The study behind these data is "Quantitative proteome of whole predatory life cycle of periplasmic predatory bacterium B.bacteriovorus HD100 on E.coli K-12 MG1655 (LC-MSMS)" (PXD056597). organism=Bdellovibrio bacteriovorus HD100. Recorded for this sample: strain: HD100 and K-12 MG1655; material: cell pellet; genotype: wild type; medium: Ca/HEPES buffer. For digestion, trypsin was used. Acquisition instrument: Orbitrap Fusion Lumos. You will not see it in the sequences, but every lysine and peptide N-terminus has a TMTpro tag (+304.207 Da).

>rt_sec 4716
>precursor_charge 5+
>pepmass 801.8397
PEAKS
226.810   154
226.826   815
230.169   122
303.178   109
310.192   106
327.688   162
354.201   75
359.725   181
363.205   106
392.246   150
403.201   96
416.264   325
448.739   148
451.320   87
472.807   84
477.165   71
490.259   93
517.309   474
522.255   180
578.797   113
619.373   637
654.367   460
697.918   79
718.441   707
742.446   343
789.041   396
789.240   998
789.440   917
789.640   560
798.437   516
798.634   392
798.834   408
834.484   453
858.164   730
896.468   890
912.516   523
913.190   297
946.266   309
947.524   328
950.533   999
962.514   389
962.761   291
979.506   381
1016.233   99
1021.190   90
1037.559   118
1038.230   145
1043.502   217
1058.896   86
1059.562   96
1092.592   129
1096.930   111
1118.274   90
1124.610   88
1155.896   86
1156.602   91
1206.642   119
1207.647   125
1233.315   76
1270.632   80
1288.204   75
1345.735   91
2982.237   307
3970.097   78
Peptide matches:
  SLNVLLGKDEKDFEAYNLM[Oxidation]GNAHTLQR 99%
Modifications: oxidation on M19
Calculated monoisotopic mass: 4004.1611 Da
Matched intensity: 71%
Assigned peaks:
  950.533 b17+++
  789.240 precursor-CH4SO^5 M+1
  789.440 precursor-CH4SO^5 M+2
  896.468 y8
  858.164 b15+++
  718.441 b4
  619.373 b3
  789.640 precursor-CH4SO^5 M+3
  912.516 b16+++
  798.437 precursor-NH3^5
  517.309 y4
  654.367 y5
  834.484 b14+++
  798.834 precursor-NH3^5 M+2
  789.041 precursor-CH4SO^5
  798.634 precursor-NH3^5 M+1
  979.506 y9-CH4SO
  742.446 b12+++
  416.264 y3
  1043.502 y9
  522.255 y9++
  327.688 y5++
  392.246 b1
  448.739 y8++
  1092.592 y10-CH4SO
  578.797 y10++
  303.178 y2
  363.205 y6++
  490.259 y9-CH4SO++
  1021.190 y21+++
  1058.896 y22+++
  1270.632 y11
  354.201 y6-H2O++